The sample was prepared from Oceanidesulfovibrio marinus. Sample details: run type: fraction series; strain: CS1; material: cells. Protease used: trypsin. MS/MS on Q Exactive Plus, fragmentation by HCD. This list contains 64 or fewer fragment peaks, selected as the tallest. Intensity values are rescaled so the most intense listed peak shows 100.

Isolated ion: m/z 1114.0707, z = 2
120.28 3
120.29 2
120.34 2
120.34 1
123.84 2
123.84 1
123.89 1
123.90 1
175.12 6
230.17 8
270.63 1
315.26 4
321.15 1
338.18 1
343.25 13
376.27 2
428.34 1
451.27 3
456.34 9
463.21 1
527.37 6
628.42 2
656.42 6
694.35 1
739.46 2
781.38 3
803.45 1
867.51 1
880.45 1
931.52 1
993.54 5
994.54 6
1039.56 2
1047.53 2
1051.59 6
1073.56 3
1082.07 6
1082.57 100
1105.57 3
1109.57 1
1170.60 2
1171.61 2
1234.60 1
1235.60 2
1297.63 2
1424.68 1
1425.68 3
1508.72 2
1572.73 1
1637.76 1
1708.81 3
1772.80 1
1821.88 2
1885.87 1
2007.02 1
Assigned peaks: [(175.12, "y1+"), (338.18, "y2+"), (451.27, "y3+"), (694.35, "y6+"), (781.38, "y7+"), (880.45, "y8+"), (993.54, "y9+"), (1424.68, "y14+"), (343.25, "b1+"), (456.34, "b2+"), (527.37, "b3+"), (656.42, "b4+"), (803.45, "b5+"), (931.52, "b7+"), (1234.60, "b10+"), (321.15, "y2-NH3+"), (739.46, "b5-CH4SO+"), (867.51, "b7-CH4SO+"), (1170.60, "b10-CH4SO+"), (315.26, "a1+"), (428.34, "a2+"), (628.42, "a4+"), (1082.07, "precursor-CH4SO++"), (230.17, "tag ion"), (1171.61, "b10-CH4SO+ M+1"), (1235.60, "b10+ M+1")]
Interpretation: (+229.16)-LLAEM(+15.99)GAGMDIVSGGELYR
Confidence: very high
Next best: none found
Error: +1.8 ppm; Explained intensity: 37%; Bonds covered: 13 of 18; Protein match: Diaminopimelate decarboxylase (lysA, A0ABX6NBZ9); Protein's organism: Oceanidesulfovibrio marinus